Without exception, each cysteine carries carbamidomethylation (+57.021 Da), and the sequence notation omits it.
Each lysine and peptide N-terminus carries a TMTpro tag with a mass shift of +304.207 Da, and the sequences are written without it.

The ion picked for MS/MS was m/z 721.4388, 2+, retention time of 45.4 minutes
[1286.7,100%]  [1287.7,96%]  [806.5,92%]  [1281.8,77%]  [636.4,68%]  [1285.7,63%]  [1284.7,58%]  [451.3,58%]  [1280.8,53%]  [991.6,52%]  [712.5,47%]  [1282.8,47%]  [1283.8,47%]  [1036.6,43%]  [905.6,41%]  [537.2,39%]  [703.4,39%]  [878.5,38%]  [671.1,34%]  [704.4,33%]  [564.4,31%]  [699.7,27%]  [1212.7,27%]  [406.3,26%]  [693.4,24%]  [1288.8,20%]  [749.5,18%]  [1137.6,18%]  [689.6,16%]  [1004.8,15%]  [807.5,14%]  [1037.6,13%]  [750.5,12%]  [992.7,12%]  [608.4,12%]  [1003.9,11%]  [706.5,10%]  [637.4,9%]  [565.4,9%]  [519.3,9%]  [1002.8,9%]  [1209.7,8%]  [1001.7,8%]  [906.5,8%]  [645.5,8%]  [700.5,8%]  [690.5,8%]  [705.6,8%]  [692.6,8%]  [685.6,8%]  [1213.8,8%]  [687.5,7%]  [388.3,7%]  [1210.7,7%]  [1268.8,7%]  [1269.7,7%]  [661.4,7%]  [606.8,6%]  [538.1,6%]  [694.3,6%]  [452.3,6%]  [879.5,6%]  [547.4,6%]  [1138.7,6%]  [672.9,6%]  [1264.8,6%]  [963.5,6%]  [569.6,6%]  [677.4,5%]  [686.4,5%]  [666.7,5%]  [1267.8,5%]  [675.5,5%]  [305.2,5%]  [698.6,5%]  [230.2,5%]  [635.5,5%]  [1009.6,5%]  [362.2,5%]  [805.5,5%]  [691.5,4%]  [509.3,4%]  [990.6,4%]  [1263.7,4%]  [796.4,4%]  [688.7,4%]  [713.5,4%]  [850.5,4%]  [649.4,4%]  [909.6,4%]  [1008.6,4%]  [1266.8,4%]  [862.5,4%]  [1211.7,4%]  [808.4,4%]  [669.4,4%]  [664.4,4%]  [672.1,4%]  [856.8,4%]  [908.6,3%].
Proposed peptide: TMVGGQLK (confidence 99%)
Precursor mass error: +0.7 ppm
Matched intensity: 40%
Neutral mass: 1440.863 Da
Stretches of unproven order: none
Ion assignments:
* 806.5 = y5
* 636.4 = b3
* 451.3 = y1
* 991.6 = b7
* 712.5 = precursor-H2O(2+)
* 1036.6 = y7
* 905.6 = y6
* 537.2 = b2
* 878.5 = b6
* 564.4 = y2
* 406.3 = b1
* 693.4 = b4
* 749.5 = y4
* 807.5 = y5 iso1
* 1037.6 = y7 iso1
* 992.7 = b7 iso1
* 608.4 = a3
* 637.4 = b3 iso1
* 565.4 = y2 iso1
* 519.3 = b2-H2O
* 906.5 = y6 iso1
* 692.6 = y3
* 538.1 = b2 iso1
* 694.3 = b4 iso1
* 452.3 = y1 iso1
* 879.5 = b6 iso1
* 547.4 = y2-NH3
* 963.5 = a7
* 509.3 = a2
* 850.5 = a6

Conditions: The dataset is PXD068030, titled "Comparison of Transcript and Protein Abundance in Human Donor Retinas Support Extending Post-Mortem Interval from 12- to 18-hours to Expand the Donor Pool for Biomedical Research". The specimen is from Homo sapiens. Sample details: material: retina (macular punch inferior to fovea); mixed in multiplex: post-mortem interval 12 h and 18 h, 7 donors; fraction: high pH fraction 31% acetonitrile. The peptides result from digestion with trypsin. The measurements used Orbitrap Eclipse as the mass spectrometer and CID for fragmentation. Fragments were measured at unit resolution, so match them within 0.5 m/z.